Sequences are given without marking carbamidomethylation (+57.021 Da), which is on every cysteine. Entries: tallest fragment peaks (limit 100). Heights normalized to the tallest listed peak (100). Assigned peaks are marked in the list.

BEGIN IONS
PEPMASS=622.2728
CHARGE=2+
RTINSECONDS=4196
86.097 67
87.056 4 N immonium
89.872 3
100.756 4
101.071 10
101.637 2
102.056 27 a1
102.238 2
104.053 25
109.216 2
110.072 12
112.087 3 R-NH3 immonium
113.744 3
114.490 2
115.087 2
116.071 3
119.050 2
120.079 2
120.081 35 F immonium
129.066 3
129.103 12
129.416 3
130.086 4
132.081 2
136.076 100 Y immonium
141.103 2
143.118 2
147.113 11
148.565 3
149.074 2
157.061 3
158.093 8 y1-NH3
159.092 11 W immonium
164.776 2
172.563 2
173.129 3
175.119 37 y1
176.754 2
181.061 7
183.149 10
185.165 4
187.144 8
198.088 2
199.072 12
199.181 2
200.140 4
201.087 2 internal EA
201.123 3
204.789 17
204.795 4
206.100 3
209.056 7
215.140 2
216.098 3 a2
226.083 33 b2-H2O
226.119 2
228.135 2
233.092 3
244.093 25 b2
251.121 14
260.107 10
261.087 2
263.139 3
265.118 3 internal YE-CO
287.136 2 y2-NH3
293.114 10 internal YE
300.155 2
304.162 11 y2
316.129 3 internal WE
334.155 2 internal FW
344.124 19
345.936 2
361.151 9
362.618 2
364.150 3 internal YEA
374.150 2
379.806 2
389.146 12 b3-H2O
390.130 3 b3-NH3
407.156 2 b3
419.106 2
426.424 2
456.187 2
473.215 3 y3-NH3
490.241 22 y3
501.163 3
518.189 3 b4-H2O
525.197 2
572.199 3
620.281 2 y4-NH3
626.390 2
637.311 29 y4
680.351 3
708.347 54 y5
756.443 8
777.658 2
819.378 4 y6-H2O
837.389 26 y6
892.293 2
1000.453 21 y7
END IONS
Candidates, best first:
#1 ENYEAFWER (prob. 99%)
Mods: none
Calculated mass: 1242.5306 Da

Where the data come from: The proteins underwent trypsin digestion. Measured on Q Exactive.